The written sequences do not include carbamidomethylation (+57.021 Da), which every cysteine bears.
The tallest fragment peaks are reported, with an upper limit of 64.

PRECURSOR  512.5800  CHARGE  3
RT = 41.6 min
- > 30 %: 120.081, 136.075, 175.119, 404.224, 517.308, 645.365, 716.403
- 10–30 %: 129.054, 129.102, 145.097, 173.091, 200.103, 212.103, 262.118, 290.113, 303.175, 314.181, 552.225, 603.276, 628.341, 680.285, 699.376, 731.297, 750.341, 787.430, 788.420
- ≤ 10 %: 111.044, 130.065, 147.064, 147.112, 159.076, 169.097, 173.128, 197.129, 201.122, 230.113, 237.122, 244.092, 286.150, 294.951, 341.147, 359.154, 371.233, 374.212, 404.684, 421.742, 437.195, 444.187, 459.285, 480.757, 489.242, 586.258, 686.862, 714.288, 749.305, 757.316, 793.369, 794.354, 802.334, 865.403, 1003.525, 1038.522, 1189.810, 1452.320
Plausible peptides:
1) (ac)-SCTAADTAAQITQR	probable
Modified residues: acetylation on the N-terminus | Molecular formula: C60H102N20O25S | Matched intensity: 54% | Cleavages seen: 8 of 13 | Neutral mass: 1534.718 Da | Residues the ladder does not order: S1-A5, D6-T7
Annotation:
int. TA-CO 145.097
int. TA 173.091
y1 175.119
int. AQ 200.103
int. TQ-H2O 212.103
int. TQ 230.113
y2-NH3 286.150
y2 303.175
y5-H2O^2 314.181
int. TAAD 359.154
y3 404.224
y4 517.308
y5-NH3 628.341
y5 645.365
y6-NH3 699.376
y6 716.403
y7 787.430
y9 1003.525

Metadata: Sample: Homo sapiens. These are HCD spectra.